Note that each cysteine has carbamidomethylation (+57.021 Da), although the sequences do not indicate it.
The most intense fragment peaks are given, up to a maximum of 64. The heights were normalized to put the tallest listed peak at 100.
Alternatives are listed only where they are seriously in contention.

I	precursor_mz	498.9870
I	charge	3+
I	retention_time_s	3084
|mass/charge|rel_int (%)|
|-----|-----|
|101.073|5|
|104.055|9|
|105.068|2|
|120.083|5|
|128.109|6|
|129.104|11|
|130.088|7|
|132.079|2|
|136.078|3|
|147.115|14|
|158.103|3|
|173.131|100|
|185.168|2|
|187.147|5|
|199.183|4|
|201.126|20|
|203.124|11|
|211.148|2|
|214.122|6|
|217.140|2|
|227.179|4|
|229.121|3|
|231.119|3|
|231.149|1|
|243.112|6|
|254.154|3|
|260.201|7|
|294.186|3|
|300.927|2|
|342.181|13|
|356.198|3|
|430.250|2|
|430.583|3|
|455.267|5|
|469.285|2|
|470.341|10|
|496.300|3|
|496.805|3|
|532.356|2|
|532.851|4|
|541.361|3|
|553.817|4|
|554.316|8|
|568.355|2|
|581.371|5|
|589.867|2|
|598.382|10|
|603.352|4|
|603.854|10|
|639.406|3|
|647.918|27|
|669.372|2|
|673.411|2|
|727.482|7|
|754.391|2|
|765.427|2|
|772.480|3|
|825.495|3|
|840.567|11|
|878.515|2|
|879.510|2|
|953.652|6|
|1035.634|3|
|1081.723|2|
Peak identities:
| m/z | ion |
|---|---|
| 147.12 | y1 +K |
| 260.20 | y2 +I |
| 187.15 | y3^2+ +I |
| 470.34 | y4 +P |
| 727.48 | y6 +KE |
| 840.57 | y7 +I |
| 953.65 | y8 +I |
| 1081.72 | y9 +Q |
| 541.36 | y9^2+ |
| 598.38 | y10^2+ +N |
| 647.92 | y11^2+ +V |
| 201.13 | b2 +SI |
| 129.10 | y1-H2O |
| 130.09 | y1-NH3 |
| 581.37 | y5-H2O |
| 532.36 | y9-H2O^2+ |
| 532.85 | y9-NH3^2+ |
| 589.87 | y10-NH3^2+ |
| 639.41 | y11-NH3^2+ |
| 173.13 | a2 |
| 199.18 | internal II-CO |
| 211.15 | internal PI |
| 214.12 | internal VN |
| 227.18 | internal II |
| 243.11 | internal NQ |
| 342.18 | internal VNQ |
| 356.20 | internal NQI |
| 455.27 | internal IVNQ |
| 469.29 | internal NQII |
| 101.07 | immonium Q |
ID: SIVNQIIKEPIIK [0.99]
PTMs: none
Molecular formula: C69H123N17O19
Monoisotopic mass: 1493.9181 Da
Precursor error: +14.1 ppm
Cleavages seen: 10 of 12
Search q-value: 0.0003
Organism: Brochothrix thermosphacta
Neutral mass: 1493.939 Da
Stretches of unproven order: S1-I2, K8-E9

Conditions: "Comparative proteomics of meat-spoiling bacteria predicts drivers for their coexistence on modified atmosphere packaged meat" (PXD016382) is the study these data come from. Sample conditions: material: bacterial cells; medium: meat simulation medium; time: exponential growth phase. The digestion used trypsin. MS2 spectra: HCD, acquired on Q Exactive HF-X.